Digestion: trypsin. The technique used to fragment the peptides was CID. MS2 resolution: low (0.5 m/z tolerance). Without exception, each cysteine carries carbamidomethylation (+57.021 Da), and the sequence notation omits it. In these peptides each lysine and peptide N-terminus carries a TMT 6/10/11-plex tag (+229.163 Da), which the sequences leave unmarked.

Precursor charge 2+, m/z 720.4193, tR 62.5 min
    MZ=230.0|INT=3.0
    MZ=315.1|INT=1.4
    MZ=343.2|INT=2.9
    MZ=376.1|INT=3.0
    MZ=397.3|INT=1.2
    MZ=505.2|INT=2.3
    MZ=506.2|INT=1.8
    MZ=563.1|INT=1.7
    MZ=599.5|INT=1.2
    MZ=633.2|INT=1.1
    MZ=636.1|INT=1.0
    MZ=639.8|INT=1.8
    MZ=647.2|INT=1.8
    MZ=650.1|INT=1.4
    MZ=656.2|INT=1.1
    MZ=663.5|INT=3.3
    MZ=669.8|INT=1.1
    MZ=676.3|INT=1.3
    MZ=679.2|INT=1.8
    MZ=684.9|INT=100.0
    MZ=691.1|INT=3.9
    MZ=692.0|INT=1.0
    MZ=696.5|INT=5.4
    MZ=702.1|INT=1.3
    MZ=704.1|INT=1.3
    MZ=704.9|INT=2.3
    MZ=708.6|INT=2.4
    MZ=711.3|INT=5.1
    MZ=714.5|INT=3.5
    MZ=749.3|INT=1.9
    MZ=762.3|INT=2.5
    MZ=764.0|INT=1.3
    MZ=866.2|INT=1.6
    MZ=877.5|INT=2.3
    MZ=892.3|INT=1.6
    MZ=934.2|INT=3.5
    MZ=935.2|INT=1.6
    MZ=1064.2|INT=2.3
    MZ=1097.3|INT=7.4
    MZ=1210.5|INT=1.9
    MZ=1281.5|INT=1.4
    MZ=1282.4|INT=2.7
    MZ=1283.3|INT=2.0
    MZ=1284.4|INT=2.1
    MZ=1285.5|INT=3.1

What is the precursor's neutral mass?
That works out to 1438.824 Da: (m/z − 1.00728) × 2.

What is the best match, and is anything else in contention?
IYGSVWEK (99%)

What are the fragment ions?
* 343.2 = b1
* 376.1 = y1
* 505.2 = y2
* 691.1 = y3
* 692.0 = y3 iso1
* 711.3 = prec-18(2+)
* 877.5 = y5
* 934.2 = y6
* 1064.2 = b7
* 1097.3 = y7

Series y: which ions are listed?
y1, y2, y3, y5, y6 and y7.

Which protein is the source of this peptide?
Sphingomyelin synthase-related protein 1 (Samd8, Q9DA37), residues 328 to 335.

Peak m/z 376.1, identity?
The ion y1 gives the peak at m/z 376.1; it corresponds to the last residue (K), charge 1+.